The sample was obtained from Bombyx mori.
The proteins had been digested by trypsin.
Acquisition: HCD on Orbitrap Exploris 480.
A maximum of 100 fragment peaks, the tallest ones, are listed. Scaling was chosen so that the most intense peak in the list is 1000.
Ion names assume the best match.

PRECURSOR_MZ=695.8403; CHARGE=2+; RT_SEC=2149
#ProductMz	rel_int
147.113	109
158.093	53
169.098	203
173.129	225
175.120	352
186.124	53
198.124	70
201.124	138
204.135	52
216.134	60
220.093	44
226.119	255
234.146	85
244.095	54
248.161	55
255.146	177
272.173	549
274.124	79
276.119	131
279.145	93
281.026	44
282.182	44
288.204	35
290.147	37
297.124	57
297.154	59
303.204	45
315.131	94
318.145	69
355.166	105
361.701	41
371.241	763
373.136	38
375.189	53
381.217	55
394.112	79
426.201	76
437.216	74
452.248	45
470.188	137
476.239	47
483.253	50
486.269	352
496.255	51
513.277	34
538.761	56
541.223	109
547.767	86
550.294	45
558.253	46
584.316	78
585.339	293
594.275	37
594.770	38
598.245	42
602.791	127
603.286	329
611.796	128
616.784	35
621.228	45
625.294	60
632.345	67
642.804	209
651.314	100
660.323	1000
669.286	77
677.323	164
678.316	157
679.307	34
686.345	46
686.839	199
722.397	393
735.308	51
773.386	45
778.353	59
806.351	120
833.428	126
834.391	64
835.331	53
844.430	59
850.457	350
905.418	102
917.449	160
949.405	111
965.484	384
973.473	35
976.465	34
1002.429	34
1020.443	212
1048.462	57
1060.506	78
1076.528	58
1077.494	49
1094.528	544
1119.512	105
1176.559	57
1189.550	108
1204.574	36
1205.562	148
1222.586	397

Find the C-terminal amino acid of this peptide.
Residue: arginine (R).

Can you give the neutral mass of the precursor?
Take the m/z, subtract 1.00728, multiply what remains by 2, and you get 1389.666 Da.

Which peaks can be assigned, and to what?
y1 +R 175.120; y2 +P 272.173; y3 +V 371.241; y4 +D 486.269; y5 +V 585.339; y6 +H 722.397; y6^2 361.701; y7 +Q 850.457; y8 +D 965.484; y9 +E 1094.528; y9^2 547.767; y10 +Q 1222.586; y10^2 611.796; y11^2 +P 660.323; b2 +AP 169.098; b3 +Q 297.154; b4 +E 426.201; b5 +D 541.223; b6 +Q 669.286; b7 +H 806.351; b8 +V 905.418; b9 +D 1020.443; b10 +V 1119.512; y1-NH3 158.093; y2-NH3 255.146; y7-NH3 833.428; y9-NH3 1077.494; y9-H2O^2 538.761; y10-H2O 1204.574; y10-NH3 1205.562; y10-H2O^2 602.791; y10-NH3^2 603.286; y11-H2O^2 651.314; b3-H2O 279.145; b9-H2O 1002.429; a7 778.353; parent-H2O^2 686.839; internal-PQ-CO 198.124; internal-PQ 226.119; internal-DQ 244.095; internal-QED 373.136; internal-PQED 470.188; internal-PQEDQ 598.245; internal-PQEDQH 735.308

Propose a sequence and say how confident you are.
APQEDQHVDVPR, probability 99%

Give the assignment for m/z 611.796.
That's y10^2 at m/z 611.796, in other words the last 10 residues (QEDQHVDVPR), charge 2+.

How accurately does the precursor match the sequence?
By calculation the m/z is 695.8391, which means an error of +1.7 ppm.

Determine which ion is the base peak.
m/z 660.323 = y11^2; the last 11 residues (PQEDQHVDVPR), charge 2+.

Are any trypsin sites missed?
No site was missed.